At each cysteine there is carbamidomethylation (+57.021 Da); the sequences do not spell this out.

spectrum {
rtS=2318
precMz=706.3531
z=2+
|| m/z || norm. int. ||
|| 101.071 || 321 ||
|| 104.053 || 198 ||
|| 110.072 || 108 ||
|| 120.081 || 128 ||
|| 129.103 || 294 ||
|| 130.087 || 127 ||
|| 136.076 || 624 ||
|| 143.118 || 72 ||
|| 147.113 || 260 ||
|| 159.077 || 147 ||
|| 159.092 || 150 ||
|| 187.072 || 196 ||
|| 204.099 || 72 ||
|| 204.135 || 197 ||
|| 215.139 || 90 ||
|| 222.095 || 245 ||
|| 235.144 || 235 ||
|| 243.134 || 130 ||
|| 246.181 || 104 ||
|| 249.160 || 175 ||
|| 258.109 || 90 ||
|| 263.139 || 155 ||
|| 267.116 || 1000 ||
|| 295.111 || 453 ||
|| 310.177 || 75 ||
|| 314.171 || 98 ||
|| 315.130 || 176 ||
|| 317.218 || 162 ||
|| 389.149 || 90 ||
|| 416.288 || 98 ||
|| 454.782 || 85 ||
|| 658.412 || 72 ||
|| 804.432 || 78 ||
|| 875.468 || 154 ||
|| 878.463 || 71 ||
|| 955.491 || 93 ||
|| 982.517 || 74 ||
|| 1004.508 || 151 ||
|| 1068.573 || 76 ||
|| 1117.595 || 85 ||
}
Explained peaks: y1 147.113 | y2 204.135 | y3 317.218 | y4 416.288 | y7 804.432 | y8 875.468 | y9 1004.508 | y10 1117.595 | b2 295.111 | y1-H2O 129.103 | y1-NH3 130.087 | a2 267.116 | internal IE-CO 215.139 | internal IE 243.134 | internal EQ 258.109 | internal IEA 314.171 | internal MEQ 389.149 | imm(Q) 101.071 | imm(M) 104.053 | imm(Y) 136.076
Peptide call: MYIEAMEQVLGK (99%)
Modified residues: none
Chemical formula: C62H102N14O19S2
Cleavages seen: 8 of 11
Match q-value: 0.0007
Order taken from the database: M1-Y2, M6-Q8

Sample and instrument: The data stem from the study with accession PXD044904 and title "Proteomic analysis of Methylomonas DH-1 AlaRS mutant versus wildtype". Species of origin: Methylomonas sp. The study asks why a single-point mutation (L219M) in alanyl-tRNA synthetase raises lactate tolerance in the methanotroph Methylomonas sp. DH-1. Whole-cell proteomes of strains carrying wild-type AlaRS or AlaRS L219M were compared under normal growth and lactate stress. Protein digestion was performed with trypsin. The measurements used Q Exactive Plus as the mass spectrometer and HCD for fragmentation.